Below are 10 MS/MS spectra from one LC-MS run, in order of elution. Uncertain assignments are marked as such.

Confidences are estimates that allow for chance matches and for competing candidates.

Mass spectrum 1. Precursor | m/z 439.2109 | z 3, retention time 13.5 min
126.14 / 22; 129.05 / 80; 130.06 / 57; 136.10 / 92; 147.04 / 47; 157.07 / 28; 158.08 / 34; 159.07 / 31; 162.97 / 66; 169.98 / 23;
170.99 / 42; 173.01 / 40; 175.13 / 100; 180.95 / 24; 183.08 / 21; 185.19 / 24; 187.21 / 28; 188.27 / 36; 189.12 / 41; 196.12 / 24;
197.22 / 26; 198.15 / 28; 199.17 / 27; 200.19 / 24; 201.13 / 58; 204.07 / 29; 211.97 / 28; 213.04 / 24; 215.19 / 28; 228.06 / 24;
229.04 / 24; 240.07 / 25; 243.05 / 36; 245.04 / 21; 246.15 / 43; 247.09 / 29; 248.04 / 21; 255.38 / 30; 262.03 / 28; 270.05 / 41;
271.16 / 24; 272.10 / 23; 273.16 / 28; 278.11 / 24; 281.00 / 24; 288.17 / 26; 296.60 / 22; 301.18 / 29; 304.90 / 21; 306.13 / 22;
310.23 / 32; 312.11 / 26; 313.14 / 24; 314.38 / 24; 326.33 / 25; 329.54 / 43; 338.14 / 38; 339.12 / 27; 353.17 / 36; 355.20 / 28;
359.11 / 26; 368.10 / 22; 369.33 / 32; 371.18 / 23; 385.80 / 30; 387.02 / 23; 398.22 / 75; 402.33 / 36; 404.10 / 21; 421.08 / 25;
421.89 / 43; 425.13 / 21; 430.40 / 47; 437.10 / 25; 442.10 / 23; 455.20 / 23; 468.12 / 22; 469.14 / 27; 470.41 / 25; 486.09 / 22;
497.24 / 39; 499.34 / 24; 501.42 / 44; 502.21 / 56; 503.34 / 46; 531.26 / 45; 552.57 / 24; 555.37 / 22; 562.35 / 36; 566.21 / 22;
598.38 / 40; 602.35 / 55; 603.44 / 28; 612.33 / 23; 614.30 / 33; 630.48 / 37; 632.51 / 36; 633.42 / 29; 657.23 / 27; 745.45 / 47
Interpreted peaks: none
Ranked matches: no confident match

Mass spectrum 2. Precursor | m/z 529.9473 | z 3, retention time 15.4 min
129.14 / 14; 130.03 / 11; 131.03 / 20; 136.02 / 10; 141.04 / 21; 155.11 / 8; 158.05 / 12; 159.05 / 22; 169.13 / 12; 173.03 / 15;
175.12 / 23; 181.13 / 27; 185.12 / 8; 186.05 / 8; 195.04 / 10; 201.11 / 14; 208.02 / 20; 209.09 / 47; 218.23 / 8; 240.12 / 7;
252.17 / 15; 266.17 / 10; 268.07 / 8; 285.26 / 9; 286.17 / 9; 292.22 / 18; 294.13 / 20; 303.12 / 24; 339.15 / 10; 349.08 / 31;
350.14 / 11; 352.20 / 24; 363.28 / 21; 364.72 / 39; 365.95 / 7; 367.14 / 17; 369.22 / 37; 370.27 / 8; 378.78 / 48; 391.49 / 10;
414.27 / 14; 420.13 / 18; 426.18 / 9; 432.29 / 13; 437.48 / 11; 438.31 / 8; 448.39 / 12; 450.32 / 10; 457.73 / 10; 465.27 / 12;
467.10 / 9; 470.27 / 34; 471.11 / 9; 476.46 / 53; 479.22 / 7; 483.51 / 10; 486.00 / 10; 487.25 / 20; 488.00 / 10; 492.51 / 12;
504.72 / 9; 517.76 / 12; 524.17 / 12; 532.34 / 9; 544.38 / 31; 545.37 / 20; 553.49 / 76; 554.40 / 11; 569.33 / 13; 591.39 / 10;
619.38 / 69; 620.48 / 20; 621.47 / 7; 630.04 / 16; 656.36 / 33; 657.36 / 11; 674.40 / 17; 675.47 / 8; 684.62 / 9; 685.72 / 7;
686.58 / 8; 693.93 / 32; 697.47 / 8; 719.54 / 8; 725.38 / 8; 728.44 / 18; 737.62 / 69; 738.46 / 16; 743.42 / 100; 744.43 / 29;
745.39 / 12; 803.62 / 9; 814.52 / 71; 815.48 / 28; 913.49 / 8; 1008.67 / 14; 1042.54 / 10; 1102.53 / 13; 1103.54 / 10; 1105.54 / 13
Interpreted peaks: y1 +R (175.12), y3 +PP (369.22), y4 +T (470.27), y5 +V (569.33), y6 +S (656.36), y7 +S (743.42), y8 +A (814.52), y9^2 +H (476.46), y10^2 +G (504.72), y11 +P (1105.54), y11^2 (553.49), y1-NH3 (158.05), y3-NH3 (352.20), y7-H2O (725.38), b2-NH3 (209.09), b4-NH3 (367.14), b5-H2O (465.27), b7-H2O (619.38), b8-H2O^2 (378.78), prec-H2O^3 (524.17), y3+i (370.27), y4+i (471.11), b7-H2O+i (620.48), y6+i (657.36), y7+i (744.43), y8+i (815.48)
Ranked matches:
1) QPASVPGHASSVTPPR - 0.99
Theoretical neutral mass: 1586.8165 Da

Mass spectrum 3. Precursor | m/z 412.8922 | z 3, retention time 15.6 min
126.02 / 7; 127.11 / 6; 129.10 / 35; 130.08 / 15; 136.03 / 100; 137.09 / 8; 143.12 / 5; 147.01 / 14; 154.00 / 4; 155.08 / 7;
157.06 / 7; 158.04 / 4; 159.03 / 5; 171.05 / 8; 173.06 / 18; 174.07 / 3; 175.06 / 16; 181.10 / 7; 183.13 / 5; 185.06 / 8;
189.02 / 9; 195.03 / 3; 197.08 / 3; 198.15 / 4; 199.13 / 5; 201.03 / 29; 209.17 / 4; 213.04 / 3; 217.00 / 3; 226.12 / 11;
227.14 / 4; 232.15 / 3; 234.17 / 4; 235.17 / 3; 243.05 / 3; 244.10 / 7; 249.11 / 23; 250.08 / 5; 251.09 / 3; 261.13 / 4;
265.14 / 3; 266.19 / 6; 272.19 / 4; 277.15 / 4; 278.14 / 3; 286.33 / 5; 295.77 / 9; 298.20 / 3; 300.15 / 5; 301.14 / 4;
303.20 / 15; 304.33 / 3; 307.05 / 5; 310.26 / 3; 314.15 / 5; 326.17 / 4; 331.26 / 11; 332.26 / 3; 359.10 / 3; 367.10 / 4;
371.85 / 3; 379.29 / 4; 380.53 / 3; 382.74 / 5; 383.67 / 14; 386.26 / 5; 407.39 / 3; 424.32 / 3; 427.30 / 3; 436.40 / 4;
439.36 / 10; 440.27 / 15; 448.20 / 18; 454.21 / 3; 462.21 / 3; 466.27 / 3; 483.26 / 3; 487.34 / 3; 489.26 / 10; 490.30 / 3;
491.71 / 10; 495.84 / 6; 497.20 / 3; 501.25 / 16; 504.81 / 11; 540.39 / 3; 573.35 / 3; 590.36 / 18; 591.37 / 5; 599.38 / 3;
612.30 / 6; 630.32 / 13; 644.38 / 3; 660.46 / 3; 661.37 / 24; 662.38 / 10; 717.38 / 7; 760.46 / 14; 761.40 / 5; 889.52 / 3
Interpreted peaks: y1 +R (175.06), y2 +K (303.20), y4 +GE (489.26), y5 +T (590.36), y5^2 (295.77), y6 +A (661.37), y6^2 (331.26), y7 +V (760.46), y8 +E (889.52), b2 +YL (277.15), a2 (249.11), immonium Y (136.03), y4+i (490.30), y5+i (591.37), y6+i (662.38), y7+i (761.40)
Ranked matches:
1) YLAEVATGEKR - 0.98
Theoretical neutral mass: 1235.6510 Da

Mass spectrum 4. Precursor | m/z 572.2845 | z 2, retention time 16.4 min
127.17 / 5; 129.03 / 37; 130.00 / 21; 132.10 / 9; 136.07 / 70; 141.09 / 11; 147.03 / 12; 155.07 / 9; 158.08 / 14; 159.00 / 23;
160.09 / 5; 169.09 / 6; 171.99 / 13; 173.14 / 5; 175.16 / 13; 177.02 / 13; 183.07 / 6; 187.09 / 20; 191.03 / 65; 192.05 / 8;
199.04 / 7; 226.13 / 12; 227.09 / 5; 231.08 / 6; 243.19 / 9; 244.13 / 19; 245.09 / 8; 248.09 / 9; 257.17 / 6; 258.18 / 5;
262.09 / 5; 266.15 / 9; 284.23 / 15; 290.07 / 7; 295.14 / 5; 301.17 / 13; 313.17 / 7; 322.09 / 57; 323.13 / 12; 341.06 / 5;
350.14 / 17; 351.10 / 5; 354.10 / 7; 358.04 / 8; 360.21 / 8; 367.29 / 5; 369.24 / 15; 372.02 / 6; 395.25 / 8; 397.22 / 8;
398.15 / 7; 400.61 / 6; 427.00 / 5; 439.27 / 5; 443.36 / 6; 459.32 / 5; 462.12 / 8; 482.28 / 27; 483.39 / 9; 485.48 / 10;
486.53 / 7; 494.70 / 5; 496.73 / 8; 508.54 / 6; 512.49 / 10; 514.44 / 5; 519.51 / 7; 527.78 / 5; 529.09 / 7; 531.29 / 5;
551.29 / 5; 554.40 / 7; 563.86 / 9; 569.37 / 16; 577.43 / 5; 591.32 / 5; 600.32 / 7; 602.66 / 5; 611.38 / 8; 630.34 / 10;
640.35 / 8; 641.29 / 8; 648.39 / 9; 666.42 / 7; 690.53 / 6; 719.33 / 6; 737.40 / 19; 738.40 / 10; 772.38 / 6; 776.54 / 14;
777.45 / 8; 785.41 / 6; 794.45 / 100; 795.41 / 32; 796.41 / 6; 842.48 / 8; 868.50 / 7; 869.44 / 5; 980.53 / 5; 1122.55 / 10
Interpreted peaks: y1 +K (147.03), y2 +H (284.23), y4 +PT (482.28), y5 +S (569.37), y6 +A (640.35), y7 +P (737.40), y7^2 (369.24), y8 +G (794.45), y9 +W (980.53), b2 +YW (350.14), y1-H2O (129.03), y2-H2O (266.15), y3-H2O (367.29), y5-H2O (551.29), y7-H2O (719.33), b8-H2O (842.48), a2 (322.09), immonium W (159.00), b2+i (351.10), y4+i (483.39), y7+i (738.40), y8+i (795.41)
Ranked matches:
1) YWGPASPTHK - 0.99
Theoretical neutral mass: 1142.5509 Da

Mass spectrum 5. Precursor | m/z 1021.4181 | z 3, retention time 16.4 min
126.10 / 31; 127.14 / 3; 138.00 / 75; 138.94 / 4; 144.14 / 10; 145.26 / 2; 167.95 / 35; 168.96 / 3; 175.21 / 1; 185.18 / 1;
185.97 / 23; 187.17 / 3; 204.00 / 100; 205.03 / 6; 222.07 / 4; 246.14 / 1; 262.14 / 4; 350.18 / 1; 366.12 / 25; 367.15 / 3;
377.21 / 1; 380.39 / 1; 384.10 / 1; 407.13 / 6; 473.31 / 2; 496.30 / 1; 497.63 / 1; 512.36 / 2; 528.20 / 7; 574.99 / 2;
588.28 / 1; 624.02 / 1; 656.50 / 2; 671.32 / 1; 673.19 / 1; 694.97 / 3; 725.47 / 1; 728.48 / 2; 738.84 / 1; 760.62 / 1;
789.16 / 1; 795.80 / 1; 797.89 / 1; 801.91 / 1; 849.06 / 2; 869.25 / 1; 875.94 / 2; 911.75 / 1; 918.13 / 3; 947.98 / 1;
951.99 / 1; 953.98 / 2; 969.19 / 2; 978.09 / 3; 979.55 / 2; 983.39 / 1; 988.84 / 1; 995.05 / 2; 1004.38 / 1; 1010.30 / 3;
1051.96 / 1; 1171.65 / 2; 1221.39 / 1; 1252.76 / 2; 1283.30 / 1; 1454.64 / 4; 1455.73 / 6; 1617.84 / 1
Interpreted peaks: none
Ranked matches: not identified

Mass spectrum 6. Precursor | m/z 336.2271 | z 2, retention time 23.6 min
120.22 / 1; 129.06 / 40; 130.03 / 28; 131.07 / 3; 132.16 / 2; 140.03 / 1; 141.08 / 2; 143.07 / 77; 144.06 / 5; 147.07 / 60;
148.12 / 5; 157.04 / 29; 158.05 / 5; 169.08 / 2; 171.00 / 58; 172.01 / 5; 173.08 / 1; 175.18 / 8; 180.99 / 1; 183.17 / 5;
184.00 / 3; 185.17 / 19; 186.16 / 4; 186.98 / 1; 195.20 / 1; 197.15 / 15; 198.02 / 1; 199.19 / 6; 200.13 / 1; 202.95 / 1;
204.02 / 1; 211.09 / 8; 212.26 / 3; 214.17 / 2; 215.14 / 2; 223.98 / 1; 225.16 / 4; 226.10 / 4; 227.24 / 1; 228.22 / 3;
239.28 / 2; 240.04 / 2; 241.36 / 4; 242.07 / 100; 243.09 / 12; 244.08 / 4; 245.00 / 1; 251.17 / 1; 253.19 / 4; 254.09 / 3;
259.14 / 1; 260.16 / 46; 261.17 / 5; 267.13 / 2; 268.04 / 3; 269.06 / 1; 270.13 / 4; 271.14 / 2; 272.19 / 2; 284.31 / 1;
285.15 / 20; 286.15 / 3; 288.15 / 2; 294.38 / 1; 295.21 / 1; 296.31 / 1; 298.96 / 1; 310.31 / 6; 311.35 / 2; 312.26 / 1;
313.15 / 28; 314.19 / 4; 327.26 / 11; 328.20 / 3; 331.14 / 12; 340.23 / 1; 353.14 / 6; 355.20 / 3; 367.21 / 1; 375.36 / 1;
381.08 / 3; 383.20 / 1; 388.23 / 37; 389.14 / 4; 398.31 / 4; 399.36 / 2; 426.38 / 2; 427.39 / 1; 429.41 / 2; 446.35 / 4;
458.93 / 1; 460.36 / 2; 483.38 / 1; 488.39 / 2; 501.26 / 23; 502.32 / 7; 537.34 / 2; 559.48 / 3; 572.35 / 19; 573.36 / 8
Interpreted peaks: y1 +K (147.07), y2 +L (260.16), y3 +A (331.14), y4 +G (388.23), y5 +L (501.26), y6 +A (572.35), b2 +VA (171.00), y1-H2O (129.06), y2-H2O (242.07), a2 (143.07), y3-H2O or a4 (313.15), prec-H2O^2 (327.26), y4+i (389.14), y5+i (502.32), y6+i (573.36)
Ranked matches:
1) VALGALK - 0.95
Theoretical neutral mass: 670.4378 Da

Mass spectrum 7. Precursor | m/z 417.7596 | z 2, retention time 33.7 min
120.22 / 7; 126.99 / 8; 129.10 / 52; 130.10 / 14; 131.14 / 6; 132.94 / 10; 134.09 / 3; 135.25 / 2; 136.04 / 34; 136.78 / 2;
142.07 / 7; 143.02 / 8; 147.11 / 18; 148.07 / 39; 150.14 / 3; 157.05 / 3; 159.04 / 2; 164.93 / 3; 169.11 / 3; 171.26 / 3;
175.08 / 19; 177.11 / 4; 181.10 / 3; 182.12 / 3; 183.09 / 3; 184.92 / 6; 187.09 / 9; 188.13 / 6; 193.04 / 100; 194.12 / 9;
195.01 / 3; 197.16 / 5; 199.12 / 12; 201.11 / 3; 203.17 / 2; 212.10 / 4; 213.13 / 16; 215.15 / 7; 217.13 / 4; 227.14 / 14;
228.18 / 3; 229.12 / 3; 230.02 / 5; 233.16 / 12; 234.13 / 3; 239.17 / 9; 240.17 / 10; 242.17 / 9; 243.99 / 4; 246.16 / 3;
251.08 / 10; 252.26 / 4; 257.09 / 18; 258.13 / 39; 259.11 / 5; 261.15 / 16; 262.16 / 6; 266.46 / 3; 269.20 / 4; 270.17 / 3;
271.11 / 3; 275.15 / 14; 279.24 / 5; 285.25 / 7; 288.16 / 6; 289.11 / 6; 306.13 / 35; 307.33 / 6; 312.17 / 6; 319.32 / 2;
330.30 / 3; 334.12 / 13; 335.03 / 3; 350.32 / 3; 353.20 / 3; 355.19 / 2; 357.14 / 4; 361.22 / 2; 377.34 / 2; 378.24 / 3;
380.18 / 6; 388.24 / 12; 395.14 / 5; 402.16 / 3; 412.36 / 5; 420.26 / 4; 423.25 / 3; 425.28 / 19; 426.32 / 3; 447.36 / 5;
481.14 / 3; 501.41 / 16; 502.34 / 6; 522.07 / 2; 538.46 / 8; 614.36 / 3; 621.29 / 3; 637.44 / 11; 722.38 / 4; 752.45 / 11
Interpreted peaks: none
Ranked matches: no confident match

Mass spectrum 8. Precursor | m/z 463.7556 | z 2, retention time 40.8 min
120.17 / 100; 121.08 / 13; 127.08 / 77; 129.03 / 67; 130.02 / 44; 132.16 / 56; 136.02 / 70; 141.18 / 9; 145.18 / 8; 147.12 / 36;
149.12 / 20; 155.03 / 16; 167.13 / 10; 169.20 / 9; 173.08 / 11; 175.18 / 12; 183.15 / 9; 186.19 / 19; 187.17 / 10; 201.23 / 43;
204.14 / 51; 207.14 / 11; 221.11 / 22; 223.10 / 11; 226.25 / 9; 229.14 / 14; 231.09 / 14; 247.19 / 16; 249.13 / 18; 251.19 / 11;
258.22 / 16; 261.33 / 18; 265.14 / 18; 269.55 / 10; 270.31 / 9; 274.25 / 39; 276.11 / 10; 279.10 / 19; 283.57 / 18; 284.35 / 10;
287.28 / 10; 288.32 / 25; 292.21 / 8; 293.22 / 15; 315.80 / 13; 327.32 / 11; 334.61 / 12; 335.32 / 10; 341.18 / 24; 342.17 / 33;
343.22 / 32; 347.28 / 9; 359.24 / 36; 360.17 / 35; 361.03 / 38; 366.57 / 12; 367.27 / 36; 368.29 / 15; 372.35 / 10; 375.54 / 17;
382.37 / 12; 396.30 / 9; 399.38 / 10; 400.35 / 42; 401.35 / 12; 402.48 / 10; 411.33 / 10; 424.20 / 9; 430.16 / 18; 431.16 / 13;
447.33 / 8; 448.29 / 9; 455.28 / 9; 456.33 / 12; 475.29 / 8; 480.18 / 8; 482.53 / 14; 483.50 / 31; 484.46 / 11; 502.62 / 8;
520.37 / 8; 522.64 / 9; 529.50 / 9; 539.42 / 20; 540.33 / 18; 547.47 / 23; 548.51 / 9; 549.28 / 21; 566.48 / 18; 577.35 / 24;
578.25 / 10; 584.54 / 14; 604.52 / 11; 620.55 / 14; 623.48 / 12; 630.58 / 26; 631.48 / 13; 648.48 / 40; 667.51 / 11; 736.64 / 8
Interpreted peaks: y1 +L (132.16), b2 +KG (186.19), b3 +T (287.28), b4 +I (400.35), b5 +M(+15.99) (547.47), b6 +T (648.48), b2-NH3 (169.20), b4-H2O (382.37), immonium F (120.17), b4+i (401.35), b5+i (548.51)
Ranked matches:
1) KGTIM(+15.99)TFL - 0.80
2) something unlisted - 0.20

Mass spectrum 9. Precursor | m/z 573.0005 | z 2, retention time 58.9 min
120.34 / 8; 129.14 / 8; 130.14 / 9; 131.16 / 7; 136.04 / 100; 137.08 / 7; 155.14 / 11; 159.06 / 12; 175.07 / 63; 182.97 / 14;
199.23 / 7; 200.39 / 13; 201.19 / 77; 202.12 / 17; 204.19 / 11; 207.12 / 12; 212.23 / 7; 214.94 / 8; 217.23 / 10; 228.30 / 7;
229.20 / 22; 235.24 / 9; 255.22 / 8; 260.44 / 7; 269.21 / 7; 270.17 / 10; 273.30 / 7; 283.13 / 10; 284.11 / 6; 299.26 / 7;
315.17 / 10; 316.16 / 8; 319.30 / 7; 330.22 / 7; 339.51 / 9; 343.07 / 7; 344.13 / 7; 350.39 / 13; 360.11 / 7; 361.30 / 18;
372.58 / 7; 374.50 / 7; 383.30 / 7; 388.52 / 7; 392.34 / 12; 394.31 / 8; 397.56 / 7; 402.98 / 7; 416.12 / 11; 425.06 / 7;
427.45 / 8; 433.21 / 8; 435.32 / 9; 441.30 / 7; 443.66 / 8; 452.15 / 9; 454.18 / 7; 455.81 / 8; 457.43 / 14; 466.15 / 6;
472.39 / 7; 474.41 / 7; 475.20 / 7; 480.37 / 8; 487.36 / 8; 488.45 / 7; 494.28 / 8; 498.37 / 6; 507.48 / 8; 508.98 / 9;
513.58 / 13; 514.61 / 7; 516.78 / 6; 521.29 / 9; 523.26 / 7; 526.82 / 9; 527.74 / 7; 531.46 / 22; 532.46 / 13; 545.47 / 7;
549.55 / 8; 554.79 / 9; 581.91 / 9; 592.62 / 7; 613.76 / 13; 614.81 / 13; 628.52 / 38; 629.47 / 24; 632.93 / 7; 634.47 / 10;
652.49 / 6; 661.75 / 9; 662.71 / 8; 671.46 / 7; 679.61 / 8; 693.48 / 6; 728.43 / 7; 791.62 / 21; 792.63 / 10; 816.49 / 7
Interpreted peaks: none
Ranked matches: unknown

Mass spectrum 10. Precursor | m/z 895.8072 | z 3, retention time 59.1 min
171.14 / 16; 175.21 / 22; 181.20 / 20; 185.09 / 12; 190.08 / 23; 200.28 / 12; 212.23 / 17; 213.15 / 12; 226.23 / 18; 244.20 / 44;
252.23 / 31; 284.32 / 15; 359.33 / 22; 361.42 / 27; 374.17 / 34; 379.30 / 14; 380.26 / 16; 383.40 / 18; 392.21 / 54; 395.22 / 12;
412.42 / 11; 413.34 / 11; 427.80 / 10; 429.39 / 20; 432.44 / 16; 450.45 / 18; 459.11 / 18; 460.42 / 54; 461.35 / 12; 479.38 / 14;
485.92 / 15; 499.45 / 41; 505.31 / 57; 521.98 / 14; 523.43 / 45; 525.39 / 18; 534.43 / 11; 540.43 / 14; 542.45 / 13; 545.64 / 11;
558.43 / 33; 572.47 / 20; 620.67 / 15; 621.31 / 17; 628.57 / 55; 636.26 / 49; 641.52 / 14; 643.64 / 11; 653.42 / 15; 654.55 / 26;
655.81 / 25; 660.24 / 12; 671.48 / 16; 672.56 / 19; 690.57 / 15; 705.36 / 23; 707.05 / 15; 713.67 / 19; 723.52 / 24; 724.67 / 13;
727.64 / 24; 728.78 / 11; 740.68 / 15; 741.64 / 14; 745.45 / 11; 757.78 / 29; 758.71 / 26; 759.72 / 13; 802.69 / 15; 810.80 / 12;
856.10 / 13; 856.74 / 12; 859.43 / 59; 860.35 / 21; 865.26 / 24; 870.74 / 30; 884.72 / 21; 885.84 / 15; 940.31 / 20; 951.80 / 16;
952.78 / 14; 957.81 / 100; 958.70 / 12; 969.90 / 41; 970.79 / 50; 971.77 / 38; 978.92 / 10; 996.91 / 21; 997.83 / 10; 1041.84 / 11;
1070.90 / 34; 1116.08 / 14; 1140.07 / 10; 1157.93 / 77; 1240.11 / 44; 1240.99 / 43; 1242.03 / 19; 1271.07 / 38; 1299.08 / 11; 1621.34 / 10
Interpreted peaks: y2 +PK (244.20), y7 (802.69), y9 +PA (970.79), y10 +A (1041.84), y12 +PT (1240.11), y12^2 (620.67), y14^2 +SV (713.67), y16^2 +PP (810.80), y17^2 +P (859.43), b3 +QET (359.33), b5 +AQ (558.43), b9 (969.90), y6-NH3 (672.56), y8-NH3 (856.74), b4-H2O (412.42), b5-H2O (540.43), b6-NH3 (654.55), b7-H2O (740.68), b9-H2O (951.80), b6 or y6-H2O (671.48), y9+i (971.77), y12+i (1240.99)
Ranked matches:
1) QETAQISPNPPPSVPTAPALSC(+57.02)VVPK - 0.90
Theoretical neutral mass: 2684.3844 Da

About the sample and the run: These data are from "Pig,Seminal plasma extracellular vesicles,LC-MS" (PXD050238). The sample material stems from Sus scrofa domesticus. Proteomics of seminal plasma extracellular vesicles from boars with extremely high or low sperm motility, to find protein biomarkers related to sperm motility. Twelve boars were studied, six per motility group. Sample details: strain: Yorkshire; material: seminal plasma extracellular vesicles; extract: ultracentrifugation-isolated vesicles, urea lysis, FASP trypsin digest. Proteolysis was carried out with trypsin. How were the spectra acquired? On Orbitrap Fusion, using HCD. The fragment scans are low resolution (about ±0.5 m/z).